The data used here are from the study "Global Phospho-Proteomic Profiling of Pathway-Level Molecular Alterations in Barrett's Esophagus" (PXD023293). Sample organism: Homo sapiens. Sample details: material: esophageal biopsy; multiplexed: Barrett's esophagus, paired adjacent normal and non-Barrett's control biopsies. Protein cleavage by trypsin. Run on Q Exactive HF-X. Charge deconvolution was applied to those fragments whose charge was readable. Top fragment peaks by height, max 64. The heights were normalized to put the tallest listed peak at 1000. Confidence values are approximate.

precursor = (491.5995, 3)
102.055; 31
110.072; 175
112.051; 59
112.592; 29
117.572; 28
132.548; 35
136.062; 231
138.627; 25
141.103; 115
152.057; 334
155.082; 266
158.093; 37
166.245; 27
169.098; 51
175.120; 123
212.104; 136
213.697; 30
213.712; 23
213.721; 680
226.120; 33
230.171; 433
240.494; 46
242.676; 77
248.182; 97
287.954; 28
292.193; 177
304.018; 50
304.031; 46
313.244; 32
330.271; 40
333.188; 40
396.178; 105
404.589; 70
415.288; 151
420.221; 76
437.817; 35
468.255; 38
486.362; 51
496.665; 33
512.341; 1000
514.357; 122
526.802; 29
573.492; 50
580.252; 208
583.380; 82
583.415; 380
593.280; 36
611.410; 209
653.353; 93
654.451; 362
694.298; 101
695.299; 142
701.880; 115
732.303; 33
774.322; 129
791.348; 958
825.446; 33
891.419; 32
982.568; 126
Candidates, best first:
1. APGK(+229.16)VPNC(+57.02)SGTR (99%)
Modifications: a TMT 6/10/11-plex tag on K4 and carbamidomethylation on C8 | Calculated monoisotopic mass: 1471.7768 Da | Precursor error: -0.1 ppm | Matched intensity: 48% | Cleavages seen: 9 of 11 | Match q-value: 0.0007 | Source protein: 5-oxoprolinase (OPLAH, O14841)
Ion assignments: a2 at 141.10; y1-NH3 at 158.09; b2 at 169.10; y1 at 175.12; b3 at 226.12; cleaved tag at 230.17; b4²⁺ at 292.19; y3 at 333.19; y7²⁺ at 396.18; y4 at 420.22; PGK(+229.16) internal at 512.34; GK(+229.16)V internal at 514.36; y5 at 580.25; b4 at 583.38; PGK(+229.16)V internal at 611.41; y6 at 694.30; y7-NH3 at 774.32; y7 at 791.35